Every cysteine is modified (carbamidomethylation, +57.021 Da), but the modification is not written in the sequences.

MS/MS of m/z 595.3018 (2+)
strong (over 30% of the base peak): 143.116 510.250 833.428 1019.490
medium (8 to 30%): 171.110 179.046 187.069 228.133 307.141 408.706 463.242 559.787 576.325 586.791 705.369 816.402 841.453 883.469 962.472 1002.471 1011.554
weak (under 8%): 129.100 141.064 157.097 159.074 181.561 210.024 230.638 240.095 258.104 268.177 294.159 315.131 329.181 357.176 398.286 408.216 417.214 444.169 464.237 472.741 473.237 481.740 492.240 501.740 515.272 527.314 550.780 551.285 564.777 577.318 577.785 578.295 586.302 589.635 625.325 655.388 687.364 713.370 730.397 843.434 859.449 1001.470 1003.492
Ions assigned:
  179.046 y_1 +C
  307.141 y_2 +K
  463.242 y_3 +R
  576.325 y_4 +L
  705.369 y_5 +E
  833.428 y_6 +Q
  417.214 y_6^2
  962.472 y_7 +E
  481.740 y_7^2
  1019.490 y_8 +G
  510.250 y_8^2
  559.787 y_9^2 +V
  171.110 b_2 +AV
  228.133 b_3 +G
  357.176 b_4 +E
  883.469 b_8
  1011.554 b_9 +K
  687.364 y_5-18
  816.402 y_6-17
  408.216 y_6-18^2
  408.706 y_6-17^2
  472.741 y_7-18^2
  1001.470 y_8-18
  1002.471 y_8-17
  501.740 y_8-17^2
  550.780 y_9-18^2
  143.116 a_2
  329.181 a_4
  586.302 p-18^2
  586.791 p-17^2
  129.100 VG-28 internal
  157.097 VG internal
  187.069 GE internal
  315.131 GEQ internal
  398.286 LRK internal
  444.169 GEQE internal
  551.285 y_9-18^2 isotope
Top hit: AVGEQELRKC - 99%
Modified residues: only the fixed ones
Molecular formula: C48H84N16O17S
Calculated monoisotopic mass: 1188.5921 Da
Error: -2.6 ppm
Intensity explained: 80%
Bonds covered: 9 of 9
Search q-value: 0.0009
From protein: Lactotransferrin (LTF, P02788)
Location: 368-377
Observed mass: 1188.589 Da
Stretches of unproven order: none

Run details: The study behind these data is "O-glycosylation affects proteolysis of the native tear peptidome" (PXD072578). The sample material stems from Homo sapiens. Experimental condition: material: tear fluid; extract: endogenous peptides (10 kDa filtrate). Protease: none. For these measurements the instrument was Orbitrap Eclipse and fragmentation was done by HCD.